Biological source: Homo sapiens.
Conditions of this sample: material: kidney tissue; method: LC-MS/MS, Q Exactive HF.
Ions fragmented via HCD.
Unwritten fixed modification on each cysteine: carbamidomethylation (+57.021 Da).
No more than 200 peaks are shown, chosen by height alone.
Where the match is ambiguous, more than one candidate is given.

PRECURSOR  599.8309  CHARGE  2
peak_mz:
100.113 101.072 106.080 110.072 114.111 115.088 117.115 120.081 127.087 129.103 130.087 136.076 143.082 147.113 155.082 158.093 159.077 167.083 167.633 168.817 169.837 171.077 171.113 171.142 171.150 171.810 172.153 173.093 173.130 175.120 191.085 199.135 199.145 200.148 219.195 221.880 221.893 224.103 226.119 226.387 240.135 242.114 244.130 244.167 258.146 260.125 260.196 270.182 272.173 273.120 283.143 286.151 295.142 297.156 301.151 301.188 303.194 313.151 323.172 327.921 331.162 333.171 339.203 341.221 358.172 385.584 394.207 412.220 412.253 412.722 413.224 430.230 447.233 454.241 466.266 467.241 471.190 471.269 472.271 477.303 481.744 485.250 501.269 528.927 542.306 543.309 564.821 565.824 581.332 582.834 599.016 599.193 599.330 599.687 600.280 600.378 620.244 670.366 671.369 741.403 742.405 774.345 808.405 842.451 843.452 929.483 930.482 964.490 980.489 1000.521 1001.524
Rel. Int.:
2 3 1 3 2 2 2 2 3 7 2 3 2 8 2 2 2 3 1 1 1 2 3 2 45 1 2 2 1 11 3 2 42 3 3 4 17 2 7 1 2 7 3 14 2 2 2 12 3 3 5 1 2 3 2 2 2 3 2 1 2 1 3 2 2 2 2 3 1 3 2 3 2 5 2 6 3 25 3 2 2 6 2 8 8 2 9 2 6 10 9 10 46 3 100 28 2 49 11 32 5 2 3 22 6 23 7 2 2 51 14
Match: VVASTAAGAPAQR
Estimated probability: 0.99
Close rivals: none
Modifications: none
Molecular formula: C50H87N17O17
Share of listed intensity explained: 51%
Observed mass: 1197.647 Da
Order not shown by the fragments: A7-G8, P10-Q12
Fragment matches: 1000.521 is y11; 670.366 is y7; 171.150 is a2; 199.145 is b2; 741.403 is y8; 471.269 is y4; 929.483 is y10; 842.451 is y9; 1001.524 is y11 M+1; 270.182 is b3; 175.120 is y1; 671.369 is y7 M+1; 542.306 is y5; 930.482 is y10 M+1; 242.114 is AST-H2O internal; 226.119 is GAP internal; 843.452 is y9 M+1; 742.405 is y8 M+1; 454.241 is y4-NH3; 339.203 is b4-H2O; 244.130 is TAA internal; 200.148 is b2 M+1; 472.271 is y4 M+1; 171.113 is VA internal; 297.156 is PAQ internal; 101.072 is immonium Q; 172.153 is a2 M+1; 258.146 is VAS internal; 260.125 is AST internal; 159.077 is AS internal; 543.309 is y5 M+1; 155.082 is TA-H2O internal; 173.093 is TA internal; 158.093 is y1-NH3; 240.135 is APA internal; 301.151 is TAAG internal; 115.088 is AA-CO internal; 143.082 is AA internal; 331.162 is ASTA internal; 286.151 is y2-NH3